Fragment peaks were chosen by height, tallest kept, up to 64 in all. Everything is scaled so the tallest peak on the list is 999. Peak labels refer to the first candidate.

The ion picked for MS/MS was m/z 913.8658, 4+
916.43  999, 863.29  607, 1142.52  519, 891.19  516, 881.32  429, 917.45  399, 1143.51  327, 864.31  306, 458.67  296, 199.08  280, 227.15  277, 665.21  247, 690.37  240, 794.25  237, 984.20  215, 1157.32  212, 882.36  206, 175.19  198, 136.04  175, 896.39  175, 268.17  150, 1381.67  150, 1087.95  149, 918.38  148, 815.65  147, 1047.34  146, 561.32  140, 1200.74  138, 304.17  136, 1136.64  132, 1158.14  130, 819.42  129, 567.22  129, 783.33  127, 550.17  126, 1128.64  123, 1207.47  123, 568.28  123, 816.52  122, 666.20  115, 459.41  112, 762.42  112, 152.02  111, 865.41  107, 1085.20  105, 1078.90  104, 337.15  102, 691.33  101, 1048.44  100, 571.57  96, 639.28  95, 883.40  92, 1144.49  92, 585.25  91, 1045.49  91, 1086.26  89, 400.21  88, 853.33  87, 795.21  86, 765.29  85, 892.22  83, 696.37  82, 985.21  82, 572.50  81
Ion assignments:
y1 +R 175.19
y2 +E 304.17
y4 +QE 561.32
y5 +E 690.37
y6 +E 819.42
y7 +P 916.43
y8 +E 1045.49
y9 +P 1142.52
y12 +PAA 1381.67
y15(2+) +QRD 891.19
y17(2+) +AD 984.20
y19(2+) +SD 1085.20
y20(2+) +S 1128.64
y21(2+) +G 1157.32
y22(2+) +S 1200.74
b2 +[-17.0265]-QR 268.17
b4 +S[+79.9663]D 550.17
b5 +D 665.21
b6 +E 794.25
b7 +S 881.32
b20(2+) 1078.90
b21(2+) +D 1136.64
b3-H3PO4 337.15
b5-H3PO4 567.22
b6-H3PO4 696.37
b7-H3PO4 783.33
b7-H2O 863.29
b9-H2O 1047.34
b24-H3PO4(2+) 1207.47
a7 853.33
b5 M+1 666.20
y5 M+1 691.33
b6 M+1 795.21
b7-H2O M+1 864.31
b7 M+1 882.36
y7 M+1 917.45
b9-H2O M+1 1048.44
y9 M+1 1143.51
Best match: [-17.0265]-QRS[+79.9663]DDESPSTSSGSSDADQRDPAAPEPEEQEER
Conf.: 98%
Modifications: ammonia loss on the N-terminus and phosphorylation on S3
Theoretical neutral mass: 3651.4354 Da
Precursor mass error: -0.4 ppm
Explained intensity: 71%
Protein match: Ubiquitin-conjugating enzyme E2 E3 (Ube2e3, P52483)
Position in protein: 6-38
Precursor neutral mass: 3651.434 Da
Residues whose order the peaks leave open: Q1-R2, S3-D4, P8-S11, S15-D16, A17-D18, Q19-R20, P22-A24, Q30-E31

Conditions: The sample was sourced from Mus musculus. The measurements were made on Orbitrap Fusion Lumos. Fragment m/z values are accurate only to about 0.5.